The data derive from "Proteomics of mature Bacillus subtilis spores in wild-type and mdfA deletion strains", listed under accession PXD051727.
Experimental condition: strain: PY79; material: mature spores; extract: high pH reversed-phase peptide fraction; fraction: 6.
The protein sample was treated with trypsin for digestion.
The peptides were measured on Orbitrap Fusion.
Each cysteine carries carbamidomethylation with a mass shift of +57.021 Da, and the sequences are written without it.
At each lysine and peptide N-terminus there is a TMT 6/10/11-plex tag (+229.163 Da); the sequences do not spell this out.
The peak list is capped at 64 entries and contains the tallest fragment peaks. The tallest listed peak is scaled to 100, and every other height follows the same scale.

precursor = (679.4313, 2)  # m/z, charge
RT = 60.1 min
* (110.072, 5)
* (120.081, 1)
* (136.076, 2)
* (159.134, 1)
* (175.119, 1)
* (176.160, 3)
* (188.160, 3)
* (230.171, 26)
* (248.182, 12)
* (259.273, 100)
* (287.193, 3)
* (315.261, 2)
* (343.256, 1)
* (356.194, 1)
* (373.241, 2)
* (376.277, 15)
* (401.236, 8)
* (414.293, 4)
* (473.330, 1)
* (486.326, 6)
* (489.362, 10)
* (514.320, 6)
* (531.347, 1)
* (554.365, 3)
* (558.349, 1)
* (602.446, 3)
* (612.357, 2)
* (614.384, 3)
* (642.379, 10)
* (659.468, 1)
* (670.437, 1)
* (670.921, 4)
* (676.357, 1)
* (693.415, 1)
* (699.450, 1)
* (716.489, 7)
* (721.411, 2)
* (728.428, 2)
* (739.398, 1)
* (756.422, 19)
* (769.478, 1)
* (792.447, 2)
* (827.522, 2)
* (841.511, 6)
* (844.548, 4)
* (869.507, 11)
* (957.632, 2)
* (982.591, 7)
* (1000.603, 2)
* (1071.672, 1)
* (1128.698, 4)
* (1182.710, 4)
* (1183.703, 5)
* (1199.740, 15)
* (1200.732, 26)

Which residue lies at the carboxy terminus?
Lysine (K).

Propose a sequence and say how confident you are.
#1 GNLQNILK, very strong

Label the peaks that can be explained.
230.171 (tag ion); 287.193 (b1); 356.194 (NLQ internal); 373.241 (a2); 376.277 (y1); 401.236 (b2); 486.326 (a3); 489.362 (y2); 514.320 (b3); 602.446 (y3); 614.384 (a4); 642.379 (b4); 670.921 (prec-NH3²⁺); 716.489 (y4); 728.428 (a5); 739.398 (b5-NH3); 756.422 (b5); 827.522 (y5-NH3); 841.511 (a6); 844.548 (y5); 869.507 (b6); 957.632 (y6); 982.591 (b7); 1071.672 (y7)

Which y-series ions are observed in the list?
y1, y2, y3, y4, y5, y6 and y7.

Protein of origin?
Uncharacterized protein YmaE (ymaE, O31787), residues 50 to 57.

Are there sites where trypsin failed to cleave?
No site was missed.

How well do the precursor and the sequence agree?
Error -1.1 ppm vs. calculated m/z 679.4320.